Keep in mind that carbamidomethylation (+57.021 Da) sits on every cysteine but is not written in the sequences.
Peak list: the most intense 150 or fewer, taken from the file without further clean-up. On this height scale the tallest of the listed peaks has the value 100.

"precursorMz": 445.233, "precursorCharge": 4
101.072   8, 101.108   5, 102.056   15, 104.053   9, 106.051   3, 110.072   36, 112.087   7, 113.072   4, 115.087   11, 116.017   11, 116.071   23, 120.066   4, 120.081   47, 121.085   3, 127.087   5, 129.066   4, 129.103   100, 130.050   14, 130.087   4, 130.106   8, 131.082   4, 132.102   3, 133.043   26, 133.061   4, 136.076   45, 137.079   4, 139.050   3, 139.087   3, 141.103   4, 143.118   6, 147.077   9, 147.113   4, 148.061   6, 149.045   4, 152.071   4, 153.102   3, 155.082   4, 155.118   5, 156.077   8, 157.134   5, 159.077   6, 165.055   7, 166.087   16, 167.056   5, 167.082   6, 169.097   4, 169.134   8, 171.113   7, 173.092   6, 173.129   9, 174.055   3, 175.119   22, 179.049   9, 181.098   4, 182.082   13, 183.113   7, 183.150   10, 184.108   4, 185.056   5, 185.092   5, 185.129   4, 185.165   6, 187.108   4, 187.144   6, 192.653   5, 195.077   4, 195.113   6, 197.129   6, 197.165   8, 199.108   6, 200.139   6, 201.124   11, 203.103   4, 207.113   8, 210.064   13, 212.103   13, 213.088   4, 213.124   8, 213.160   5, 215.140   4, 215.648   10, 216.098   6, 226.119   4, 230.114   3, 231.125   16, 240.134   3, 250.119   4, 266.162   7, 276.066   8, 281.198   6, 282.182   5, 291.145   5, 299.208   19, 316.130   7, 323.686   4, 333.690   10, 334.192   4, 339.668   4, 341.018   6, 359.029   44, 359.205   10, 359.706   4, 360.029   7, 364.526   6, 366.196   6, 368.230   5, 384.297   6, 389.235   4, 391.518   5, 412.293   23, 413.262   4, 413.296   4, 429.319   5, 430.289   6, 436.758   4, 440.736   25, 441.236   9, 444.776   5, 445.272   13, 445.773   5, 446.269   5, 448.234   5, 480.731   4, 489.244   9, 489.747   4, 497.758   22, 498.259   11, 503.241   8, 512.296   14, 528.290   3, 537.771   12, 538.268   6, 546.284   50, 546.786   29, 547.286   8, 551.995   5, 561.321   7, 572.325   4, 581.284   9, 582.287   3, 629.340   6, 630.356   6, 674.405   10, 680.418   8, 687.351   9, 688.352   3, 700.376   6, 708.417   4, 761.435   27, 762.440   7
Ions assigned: y(1) (175.119), y(3) (430.289), y(3)(2+) (215.648), y(5)(2+) (323.686), y(6)(2+) (359.205), y(7)(2+) (440.736), y(8)(2+) (497.758), y(9)(2+) (546.284), y(9)(3+) (364.526), b(2) (200.139), b(3) (299.208), b(4) (412.293), b(5) (572.325), b(6) (687.351), y(3)-17 (413.262), y(4)-17 (528.290), y(5)-17 (629.340), y(6)-17 (700.376), y(8)-17(2+) (489.244), y(9)-17(2+) (537.771), b(2)-17 (183.113), b(3)-18 (281.198), b(3)-17 (282.182), b(3)-18(2+) (141.103), a(1) (101.108), a(4) (384.297), immonium R-17 (112.087), immonium C(cam) (133.043), immonium Y (136.076), immonium Y isotope (137.079), y(6)(2+) isotope (359.706), b(4) isotope (413.296), y(7)(2+) isotope (441.236), y(8)-17(2+) isotope (489.747), y(8)(2+) isotope (498.259), y(9)-17(2+) isotope (538.268), y(9)(2+) isotope (546.786), y(9)(2+) 2nd isotope (547.286), b(6) isotope (688.352)
Peptide: KAVICDPNYATDRVR
Match confidence: 99%
Mods: only the fixed ones | Chemical formula: C75H124N24O24S | Intensity explained: 32% | Bond coverage: 11 of 14 | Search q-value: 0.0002 | Precursor neutral mass: 1776.903 Da

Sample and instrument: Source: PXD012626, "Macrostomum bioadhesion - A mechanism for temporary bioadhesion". Source organism: Macrostomum lignano. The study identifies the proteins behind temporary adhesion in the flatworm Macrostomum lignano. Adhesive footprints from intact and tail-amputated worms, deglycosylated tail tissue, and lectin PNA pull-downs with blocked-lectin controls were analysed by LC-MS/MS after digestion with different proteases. Experimental condition: strain: DV1; material: tail tissue; extract: deglycosylated. Proteins were cut into peptides with Lys-N. Acquisition details: instrument Q Exactive, fragmentation HCD.